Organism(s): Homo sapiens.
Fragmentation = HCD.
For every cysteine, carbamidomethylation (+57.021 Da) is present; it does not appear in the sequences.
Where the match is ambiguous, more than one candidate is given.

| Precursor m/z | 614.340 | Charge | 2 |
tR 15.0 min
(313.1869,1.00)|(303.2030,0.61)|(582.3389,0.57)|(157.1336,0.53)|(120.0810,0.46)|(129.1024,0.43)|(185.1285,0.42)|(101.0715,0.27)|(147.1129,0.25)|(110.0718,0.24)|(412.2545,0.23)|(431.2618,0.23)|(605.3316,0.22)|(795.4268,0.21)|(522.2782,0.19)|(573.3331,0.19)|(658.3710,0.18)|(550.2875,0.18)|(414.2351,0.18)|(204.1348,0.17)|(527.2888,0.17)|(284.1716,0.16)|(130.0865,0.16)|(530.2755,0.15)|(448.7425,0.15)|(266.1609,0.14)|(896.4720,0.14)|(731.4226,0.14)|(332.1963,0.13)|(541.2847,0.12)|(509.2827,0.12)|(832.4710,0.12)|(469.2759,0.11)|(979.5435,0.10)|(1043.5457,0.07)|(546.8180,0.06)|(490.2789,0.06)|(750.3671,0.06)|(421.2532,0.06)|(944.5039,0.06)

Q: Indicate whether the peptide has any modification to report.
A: Yes, record oxidation on M7.

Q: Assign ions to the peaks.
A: precursor-64(2+) at 582.3389; a2 at 157.1336; imm(F) at 120.0810; y1-18 at 129.1024; b2 at 185.1285; y1 at 147.1129; imm(H) at 110.0718; precursor-18(2+) at 605.3316; y6 at 795.4268; y8(2+) at 522.2782; y5 at 658.3710; y2 at 284.1716; y1-17 at 130.0865; y4 at 530.2755; y7(2+) at 448.7425; y2-18 at 266.1609; y7 at 896.4720; b3 at 332.1963; b9(2+) at 541.2847; y8-64 at 979.5435; y8 at 1043.5457; y8-64(2+) at 490.2789; b8 at 944.5039

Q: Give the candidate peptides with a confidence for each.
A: ALFTHKM[Oxidation]VHK (0.99)

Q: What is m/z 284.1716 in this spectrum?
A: The signal at m/z 284.1716 is annotated y2: the last 2 residues (HK), charge 1+.

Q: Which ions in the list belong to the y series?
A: y1, y2, y4, y5, y6, y7 and y8.

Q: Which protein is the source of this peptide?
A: Zinc finger Y-chromosomal protein (ZFY, P08048), residues 498 to 507; it is shared, with other genes numbering 1.